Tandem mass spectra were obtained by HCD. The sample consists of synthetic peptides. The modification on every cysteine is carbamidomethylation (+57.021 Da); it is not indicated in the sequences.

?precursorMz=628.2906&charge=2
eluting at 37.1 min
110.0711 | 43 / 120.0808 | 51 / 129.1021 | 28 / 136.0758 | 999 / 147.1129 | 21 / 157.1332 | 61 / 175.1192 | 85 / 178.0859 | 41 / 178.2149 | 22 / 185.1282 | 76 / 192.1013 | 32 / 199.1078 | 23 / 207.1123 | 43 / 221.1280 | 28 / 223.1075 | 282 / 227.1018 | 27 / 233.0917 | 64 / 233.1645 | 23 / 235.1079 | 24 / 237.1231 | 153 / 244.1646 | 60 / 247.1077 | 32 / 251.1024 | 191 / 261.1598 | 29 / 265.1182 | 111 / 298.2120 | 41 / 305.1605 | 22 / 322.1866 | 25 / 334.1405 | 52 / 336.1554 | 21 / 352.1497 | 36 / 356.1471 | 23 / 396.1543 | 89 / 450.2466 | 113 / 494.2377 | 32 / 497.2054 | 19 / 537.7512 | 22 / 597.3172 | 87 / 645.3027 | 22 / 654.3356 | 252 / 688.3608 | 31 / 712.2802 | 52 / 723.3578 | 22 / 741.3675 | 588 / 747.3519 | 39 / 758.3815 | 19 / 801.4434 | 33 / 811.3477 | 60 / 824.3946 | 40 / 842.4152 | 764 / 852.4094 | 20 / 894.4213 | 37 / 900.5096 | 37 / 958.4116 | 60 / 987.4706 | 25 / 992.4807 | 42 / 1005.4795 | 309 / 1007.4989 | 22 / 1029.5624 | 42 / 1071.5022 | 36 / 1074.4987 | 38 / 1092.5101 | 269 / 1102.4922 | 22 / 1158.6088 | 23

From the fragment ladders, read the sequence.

In neutral form, the 2+ precursor at m/z 628.2906 has a mass of 1254.567 Da.

y series | from C-terminus | start H2O + H+ (19.018):
y1 175.1192: +156.1014 = R
y2 322.1866: +147.0674 = F
y 450.2466: +128.0600 = a gap that fits Q, or A + G (order open)
y 597.3172: +147.0706 = F
y 654.3356: +57.0184 = G
y 741.3675: +87.0319 = S
y 842.4152: +101.0477 = T
y 1005.4795: +163.0643 = Y
y 1092.5101: +87.0306 = S
Beyond the last y ion, up to the whole peptide (MH+): 163.06 = Y

Putting the steps together: YSYTSGF[128.0600 Da]FR. This is not a full sequence.

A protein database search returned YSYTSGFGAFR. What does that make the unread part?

128.0600 = GA (calculated 128.059)
Peptide mass: 1254.567 Da (calculated).

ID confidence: 99%
Peak assignments: 120.08 -> immonium F, 136.08 -> immonium Y, 175.12 -> y1, 223.11 -> a2, 233.09 -> b2-H2O, 237.12 -> internal YT-CO, 247.11 -> internal YT-H2O, 251.10 -> b2, 265.12 -> internal YT, 305.16 -> y2-NH3, 322.19 -> y2, 334.14 -> internal SYT-H2O, 352.15 -> internal SYT, 396.15 -> b3-H2O, 450.25 -> y4, 494.24 -> y9-H2O++, 497.21 -> b4-H2O, 537.75 -> y10-H2O++, 597.32 -> y5, 654.34 -> y6, 723.36 -> y7-H2O, 741.37 -> y7, 842.42 -> y8, 987.47 -> y9-H2O, 1005.48 -> y9, 1074.50 -> y10-H2O, 1092.51 -> y10